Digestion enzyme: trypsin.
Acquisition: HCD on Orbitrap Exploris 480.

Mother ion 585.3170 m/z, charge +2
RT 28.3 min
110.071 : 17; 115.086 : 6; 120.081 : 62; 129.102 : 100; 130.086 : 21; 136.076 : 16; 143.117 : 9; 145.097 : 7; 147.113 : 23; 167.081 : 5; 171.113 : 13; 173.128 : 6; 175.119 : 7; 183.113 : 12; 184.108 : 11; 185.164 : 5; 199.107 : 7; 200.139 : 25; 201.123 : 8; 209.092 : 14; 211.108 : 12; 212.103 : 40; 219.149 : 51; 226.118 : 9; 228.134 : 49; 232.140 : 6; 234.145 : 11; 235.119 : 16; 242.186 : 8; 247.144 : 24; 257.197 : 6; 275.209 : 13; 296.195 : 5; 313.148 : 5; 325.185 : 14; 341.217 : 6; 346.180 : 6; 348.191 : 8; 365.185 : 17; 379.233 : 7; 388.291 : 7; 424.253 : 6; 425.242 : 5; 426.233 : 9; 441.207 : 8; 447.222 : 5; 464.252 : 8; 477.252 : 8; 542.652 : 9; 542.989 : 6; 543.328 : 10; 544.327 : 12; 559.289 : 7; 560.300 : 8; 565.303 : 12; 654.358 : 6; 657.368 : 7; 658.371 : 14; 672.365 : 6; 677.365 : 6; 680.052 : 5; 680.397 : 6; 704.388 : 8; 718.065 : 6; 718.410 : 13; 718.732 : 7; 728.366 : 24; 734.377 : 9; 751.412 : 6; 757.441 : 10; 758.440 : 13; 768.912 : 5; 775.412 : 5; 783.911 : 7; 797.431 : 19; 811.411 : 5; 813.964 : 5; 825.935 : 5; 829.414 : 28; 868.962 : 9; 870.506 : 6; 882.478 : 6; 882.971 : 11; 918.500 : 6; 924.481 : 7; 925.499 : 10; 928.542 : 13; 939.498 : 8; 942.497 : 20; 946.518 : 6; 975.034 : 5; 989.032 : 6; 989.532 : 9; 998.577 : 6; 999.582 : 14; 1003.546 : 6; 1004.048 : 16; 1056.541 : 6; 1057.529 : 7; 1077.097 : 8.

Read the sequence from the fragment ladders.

With a charge of 2+, the precursor at m/z 585.3170 amounts to 1168.619 Da as a neutral molecule.

Starting from water plus a proton (19.018), the y series reads from the C-terminus:
y1 147.113: +128.095 = K
y2 234.145: +87.032 = S
y3 365.185: +131.040 = M
y4 464.252: +99.067 = V
y5 565.303: +101.051 = T
y6 728.366: +163.063 = Y
y7 829.414: +101.048 = T
y8 942.497: +113.083 = L/I
y9 1056.541: +114.044 = N
Step from the final y ion to the whole peptide (MH+): 113.09 = L/I

The b-ion series, read from the N-terminus, with a start of 1.007 (one proton):
b2 228.134: +227.127 = a gap that could be A + R, or L/I + N, or Q + V
b3 341.217: +113.083 = L/I

Result: LNLTYTVMSK, 1168.616 Da (calculated). Caveat: nothing in these steps tells L from I.

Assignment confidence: near certain, 99%
Identified fragments: y1 147.113, y2 234.145, y3 365.185, y4 464.252, y5 565.303, y6 728.366, y7 829.414, y8 942.497, y9 1056.541, b2 228.134, b3 341.217, y1-18 129.102, y1-17 130.086, y8-18 924.481, b2-17 211.108, b4-18 424.253, b4-17 425.242, a2 200.139, Imm-Y 136.076